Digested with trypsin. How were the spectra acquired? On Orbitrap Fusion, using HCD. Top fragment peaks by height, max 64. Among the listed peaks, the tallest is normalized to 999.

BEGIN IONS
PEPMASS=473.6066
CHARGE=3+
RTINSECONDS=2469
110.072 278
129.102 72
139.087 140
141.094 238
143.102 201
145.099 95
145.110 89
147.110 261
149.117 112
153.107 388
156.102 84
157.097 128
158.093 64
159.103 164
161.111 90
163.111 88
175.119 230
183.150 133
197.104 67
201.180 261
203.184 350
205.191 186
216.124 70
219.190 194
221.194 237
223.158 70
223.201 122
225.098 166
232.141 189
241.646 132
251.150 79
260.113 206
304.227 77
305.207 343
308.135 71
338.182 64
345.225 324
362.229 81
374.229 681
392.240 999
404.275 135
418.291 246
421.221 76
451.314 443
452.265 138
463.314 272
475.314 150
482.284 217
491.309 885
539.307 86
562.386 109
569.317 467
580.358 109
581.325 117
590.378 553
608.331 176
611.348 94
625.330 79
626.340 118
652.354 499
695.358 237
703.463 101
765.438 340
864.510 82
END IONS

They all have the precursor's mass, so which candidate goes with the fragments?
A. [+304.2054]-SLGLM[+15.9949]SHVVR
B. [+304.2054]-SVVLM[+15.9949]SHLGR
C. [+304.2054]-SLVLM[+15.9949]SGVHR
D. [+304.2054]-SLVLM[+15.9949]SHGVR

Answer: B
How many b and y ions does each candidate match? 2 for A, 9 for B, 3 for C and 3 for D.

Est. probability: 99%
Fragment ions:
imm H: 110.072
y1-NH3+: 158.093
y1+: 175.119
y2+: 232.141
y4++: 241.646
int SHL: 338.182
y3+: 345.225
a2+: 463.314
y4+: 482.284
b2+: 491.309
a3+: 562.386
y5+: 569.317
b3+: 590.378
y6-CH4SO+: 652.354
b4+: 703.463
y7-CH4SO+: 765.438
y8-CH4SO+: 864.510